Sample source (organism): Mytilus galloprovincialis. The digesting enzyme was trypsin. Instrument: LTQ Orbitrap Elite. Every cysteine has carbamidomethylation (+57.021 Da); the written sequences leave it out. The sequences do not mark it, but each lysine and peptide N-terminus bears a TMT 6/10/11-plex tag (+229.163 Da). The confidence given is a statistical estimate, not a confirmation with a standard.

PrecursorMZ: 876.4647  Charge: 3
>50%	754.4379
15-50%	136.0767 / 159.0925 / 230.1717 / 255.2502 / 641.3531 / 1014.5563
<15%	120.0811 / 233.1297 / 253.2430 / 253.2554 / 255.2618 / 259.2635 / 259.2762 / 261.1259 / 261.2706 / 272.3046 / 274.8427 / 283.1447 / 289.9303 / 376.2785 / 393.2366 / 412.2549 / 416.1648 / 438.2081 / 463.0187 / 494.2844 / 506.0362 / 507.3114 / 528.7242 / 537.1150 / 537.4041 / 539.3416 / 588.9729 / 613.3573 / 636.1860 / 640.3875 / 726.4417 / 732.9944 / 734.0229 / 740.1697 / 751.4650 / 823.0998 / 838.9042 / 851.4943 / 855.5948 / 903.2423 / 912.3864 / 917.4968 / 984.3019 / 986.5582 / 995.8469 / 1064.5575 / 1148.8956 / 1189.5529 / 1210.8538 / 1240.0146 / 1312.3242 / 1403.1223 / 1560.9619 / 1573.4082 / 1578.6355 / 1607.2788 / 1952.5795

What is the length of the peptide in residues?
Number of residues: 16.

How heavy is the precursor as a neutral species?
Evaluating 3 × (m/z − 1.00728) gives 2626.372 Da.

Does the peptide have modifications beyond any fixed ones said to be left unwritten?
No, nothing to report.

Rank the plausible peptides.
YTFLPYWYTVFYNTYK (confidence 0.99)

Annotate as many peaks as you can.
y1 at 376.2785; y2 at 539.3416; y3 at 640.3875; y5 at 917.4968; y6 at 1064.5575; b1 at 393.2366; b2 at 494.2844; b3 at 641.3531; b4 at 754.4379; b5 at 851.4943; b6 at 1014.5563; a3 at 613.3573; a4 at 726.4417; a6 at 986.5582; internal PY-CO at 233.1297; internal PY at 261.1259; immonium F at 120.0811; immonium Y at 136.0767; immonium W at 159.0925; cleaved tag at 230.1717

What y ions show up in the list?
y1, y2, y3, y5 and y6.